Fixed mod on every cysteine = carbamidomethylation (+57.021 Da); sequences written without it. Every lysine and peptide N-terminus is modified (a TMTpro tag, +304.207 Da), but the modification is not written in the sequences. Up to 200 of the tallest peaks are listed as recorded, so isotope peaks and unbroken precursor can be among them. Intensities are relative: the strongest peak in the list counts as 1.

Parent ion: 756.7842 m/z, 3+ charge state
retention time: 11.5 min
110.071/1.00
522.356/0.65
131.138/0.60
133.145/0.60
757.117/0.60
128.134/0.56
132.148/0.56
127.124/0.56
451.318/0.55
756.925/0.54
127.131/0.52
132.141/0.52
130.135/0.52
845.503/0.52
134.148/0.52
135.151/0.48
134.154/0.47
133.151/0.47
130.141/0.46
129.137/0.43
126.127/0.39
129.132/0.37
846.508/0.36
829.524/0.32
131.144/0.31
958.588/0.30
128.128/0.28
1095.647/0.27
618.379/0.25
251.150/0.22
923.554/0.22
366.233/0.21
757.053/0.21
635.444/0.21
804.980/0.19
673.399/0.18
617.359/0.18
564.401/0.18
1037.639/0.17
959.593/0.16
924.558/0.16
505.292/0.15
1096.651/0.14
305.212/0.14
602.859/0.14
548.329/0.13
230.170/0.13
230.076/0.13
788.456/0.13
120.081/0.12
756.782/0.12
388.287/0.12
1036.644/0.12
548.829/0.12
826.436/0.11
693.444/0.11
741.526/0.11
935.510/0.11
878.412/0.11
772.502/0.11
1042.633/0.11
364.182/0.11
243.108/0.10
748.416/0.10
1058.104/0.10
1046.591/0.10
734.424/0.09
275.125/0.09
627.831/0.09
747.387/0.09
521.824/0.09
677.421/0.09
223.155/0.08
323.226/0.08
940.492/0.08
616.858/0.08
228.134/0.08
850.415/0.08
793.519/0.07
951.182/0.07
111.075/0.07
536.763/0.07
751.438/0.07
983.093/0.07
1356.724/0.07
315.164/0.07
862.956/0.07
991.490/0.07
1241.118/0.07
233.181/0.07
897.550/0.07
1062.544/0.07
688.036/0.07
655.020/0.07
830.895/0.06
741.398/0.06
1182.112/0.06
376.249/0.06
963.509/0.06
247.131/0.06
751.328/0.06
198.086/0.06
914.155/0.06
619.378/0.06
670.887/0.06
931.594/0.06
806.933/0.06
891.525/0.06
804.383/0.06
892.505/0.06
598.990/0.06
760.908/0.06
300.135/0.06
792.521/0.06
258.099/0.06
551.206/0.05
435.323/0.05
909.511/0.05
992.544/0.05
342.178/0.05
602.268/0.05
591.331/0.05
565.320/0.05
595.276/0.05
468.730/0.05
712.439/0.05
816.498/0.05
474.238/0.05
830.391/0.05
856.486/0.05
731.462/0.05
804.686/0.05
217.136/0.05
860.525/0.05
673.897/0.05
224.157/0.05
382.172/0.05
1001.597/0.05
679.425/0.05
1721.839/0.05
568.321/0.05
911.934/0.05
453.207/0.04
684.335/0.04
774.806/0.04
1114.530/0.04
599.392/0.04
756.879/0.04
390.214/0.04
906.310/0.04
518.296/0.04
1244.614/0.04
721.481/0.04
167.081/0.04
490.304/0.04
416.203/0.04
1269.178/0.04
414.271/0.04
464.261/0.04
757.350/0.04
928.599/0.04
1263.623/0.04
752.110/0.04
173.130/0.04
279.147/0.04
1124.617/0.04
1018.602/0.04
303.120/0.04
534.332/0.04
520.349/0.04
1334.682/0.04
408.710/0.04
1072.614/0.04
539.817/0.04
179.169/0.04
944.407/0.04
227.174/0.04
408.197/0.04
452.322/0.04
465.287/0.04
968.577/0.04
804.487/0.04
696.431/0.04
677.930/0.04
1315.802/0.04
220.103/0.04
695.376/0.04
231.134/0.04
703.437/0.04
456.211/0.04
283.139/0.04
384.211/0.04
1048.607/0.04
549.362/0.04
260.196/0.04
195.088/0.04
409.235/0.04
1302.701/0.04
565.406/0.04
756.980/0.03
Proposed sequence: AELINIHHLMVELK
Probability correct: 0.99
Chemical formula: C91[13C]14H176N22[15N]4O26S
Error: -0.6 ppm
Matched intensity: 55%
From protein: Vacuolar protein sorting-associated protein 52 homolog (VPS52, Q8N1B4)
Neutral mass: 2267.331 Da
Order taken from the database: none
Peak assignments: 110.071 = Imm-H, 111.075 = Imm-H iso1, 126.127 = tag reporter, 127.124 = tag reporter, 127.131 = tag reporter, 128.128 = tag reporter, 128.134 = tag reporter, 129.132 = tag reporter, 129.137 = tag reporter, 130.135 = tag reporter, 130.141 = tag reporter, 131.138 = tag reporter, 131.144 = tag reporter, 132.141 = tag reporter, 132.148 = tag reporter, 133.145 = tag reporter, 133.151 = tag reporter, 134.148 = tag reporter, 134.154 = tag reporter, 135.151 = tag reporter, 305.212 = tag ion, 376.249 = b1, 451.318 = y1, 452.322 = y1 iso1, 505.292 = b2, 539.817 = b7-NH3++, 548.329 = b7++, 548.829 = b7++ iso1, 564.401 = y2, 565.406 = y2 iso1, 616.858 = b8++, 618.379 = b3, 619.378 = b3 iso1, 673.399 = b9++, 673.897 = b9++ iso1, 693.444 = y3, 731.462 = b4, 756.782 = p+++, 788.456 = b11++, 792.521 = y4, 845.503 = b5, 846.508 = b5 iso1, 909.511 = b13++, 923.554 = y5, 924.558 = y5 iso1, 958.588 = b6, 959.593 = b6 iso1, 1036.644 = y6, 1095.647 = b7, 1096.651 = b7 iso1

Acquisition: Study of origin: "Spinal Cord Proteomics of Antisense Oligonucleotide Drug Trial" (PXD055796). The sample derives from Homo sapiens. Conditions of this sample: run type: fraction series; material: spinal cord tissue; extract: high-pH reversed-phase peptide fraction; fraction: 24. The protease used was trypsin. Spectra from Orbitrap Astral, fragmentation method HCD.